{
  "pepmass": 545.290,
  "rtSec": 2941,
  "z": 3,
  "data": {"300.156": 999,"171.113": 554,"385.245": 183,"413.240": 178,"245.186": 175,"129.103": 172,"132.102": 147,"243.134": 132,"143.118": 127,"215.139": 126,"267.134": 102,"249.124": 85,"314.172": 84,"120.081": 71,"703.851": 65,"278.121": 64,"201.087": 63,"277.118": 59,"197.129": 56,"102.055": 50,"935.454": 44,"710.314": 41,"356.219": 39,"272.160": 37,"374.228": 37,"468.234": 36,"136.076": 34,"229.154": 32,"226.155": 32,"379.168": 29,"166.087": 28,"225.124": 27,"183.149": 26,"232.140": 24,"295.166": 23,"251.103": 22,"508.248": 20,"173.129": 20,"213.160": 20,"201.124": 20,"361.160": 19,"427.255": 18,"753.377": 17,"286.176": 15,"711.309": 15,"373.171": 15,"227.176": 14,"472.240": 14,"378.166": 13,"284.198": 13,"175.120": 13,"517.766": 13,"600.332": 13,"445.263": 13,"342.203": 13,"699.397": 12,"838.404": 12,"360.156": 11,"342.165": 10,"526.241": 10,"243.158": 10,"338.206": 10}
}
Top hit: KVSIGDVPKSDFEGR, probability 0.90
Modified residues: none; Formula: C71H116N20O24; Monoisotopic mass: 1632.8471 Da; Matched intensity: 10%; Protein match: Phosphoglycerate kinase (AXG93_1543s1030, A0A176VXE6); Protein positions: 100-114; Neutral mass: 1632.848 Da; Order taken from the database: S3-G5, S10-D11, F12-E13
What each peak is:
* 175.12 = y1
* 232.14 = y2
* 508.25 = y4
* 710.31 = y6
* 838.40 = y7
* 935.45 = y8
* 468.23 = y8++
* 517.77 = y9++
* 703.85 = y13++
* 753.38 = y14++
* 243.16 = b5++
* 600.33 = b6
* 699.40 = b7
* 102.06 = imm. E
* 120.08 = imm. F

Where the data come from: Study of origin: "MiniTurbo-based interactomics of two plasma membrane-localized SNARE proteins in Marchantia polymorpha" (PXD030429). Taxonomy: Marchantia polymorpha. The study sets up miniTurbo-based proximity biotin labelling in the liverwort Marchantia polymorpha, using the plasma membrane SNARE proteins MpSYP12A and MpSYP13B as baits. Streptavidin pulldowns are compared with a Myc co-immunoprecipitation approach to identify candidate interactors of each SNARE. Peptides were produced with trypsin as the protease. MS/MS on Q Exactive, fragmentation by HCD.